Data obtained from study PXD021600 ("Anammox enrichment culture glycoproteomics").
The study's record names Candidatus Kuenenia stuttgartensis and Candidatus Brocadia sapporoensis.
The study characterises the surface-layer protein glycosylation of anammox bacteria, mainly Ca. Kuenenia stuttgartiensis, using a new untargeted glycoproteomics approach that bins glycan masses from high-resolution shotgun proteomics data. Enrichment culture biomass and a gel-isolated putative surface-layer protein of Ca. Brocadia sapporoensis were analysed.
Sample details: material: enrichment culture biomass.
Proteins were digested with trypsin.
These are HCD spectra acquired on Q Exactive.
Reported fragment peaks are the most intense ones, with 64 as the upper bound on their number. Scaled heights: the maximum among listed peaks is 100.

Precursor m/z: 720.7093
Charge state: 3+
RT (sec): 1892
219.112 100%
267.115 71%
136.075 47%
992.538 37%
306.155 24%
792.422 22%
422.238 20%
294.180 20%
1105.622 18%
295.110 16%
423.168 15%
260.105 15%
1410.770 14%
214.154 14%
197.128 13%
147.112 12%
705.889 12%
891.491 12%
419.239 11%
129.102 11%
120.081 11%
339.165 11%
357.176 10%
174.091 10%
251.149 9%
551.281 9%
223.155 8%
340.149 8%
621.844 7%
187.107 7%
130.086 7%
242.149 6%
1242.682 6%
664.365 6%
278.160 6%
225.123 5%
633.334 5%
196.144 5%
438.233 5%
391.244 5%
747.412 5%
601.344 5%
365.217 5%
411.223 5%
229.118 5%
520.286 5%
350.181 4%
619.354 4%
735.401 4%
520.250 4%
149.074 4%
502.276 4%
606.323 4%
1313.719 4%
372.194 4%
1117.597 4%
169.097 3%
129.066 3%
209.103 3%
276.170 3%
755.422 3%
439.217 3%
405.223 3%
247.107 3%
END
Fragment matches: 147.112: y1 +K | 294.180: y2 +F | 365.217: y3 +A | 422.238: y4 +G | 551.281: y5 +E | 664.365: y6 +L | 735.401: y7 +A | 792.422: y8 +G | 891.491: y9 +V | 992.538: y10 +T | 1105.622: y11 +I | 1242.682: y12 +H | 621.844: y12^2+ | 1313.719: y13 +A | 1410.770: y14 +P | 705.889: y14^2+ | 755.422: y15^2+ +V | 295.110: b2 +YM | 423.168: b3 +Q | 129.102: y1-18 | 130.086: y1-17 | 276.170: y2-18 | 267.115: a2 | 129.066: int GA | 169.097: int PA | 197.128: int VP | 209.103: int AH | 214.154: int QI-28 | 219.112: int AF | 223.155: int HI-28 | 229.118: int ID | 242.149: int QI | 251.149: int HI | 260.105: int MQ | 306.155: int PAH | 357.176: int QID | 405.223: int VPAH | 419.239: int PAHI | 520.286: int PAHIT | 619.354: int PAHITV | 120.081: Imm-F | 136.075: Imm-Y
Putative peptide: YMQIDVPAHITVGALEGAFK
ID confidence: 0.99
Modified residues: none
Monoisotopic mass: 2159.1085 Da
Error: -1.1 ppm
Intensity explained: 84%
Bond coverage: 17 of 19
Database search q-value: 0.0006
Order taken from the database: Y1-M2, I4-D5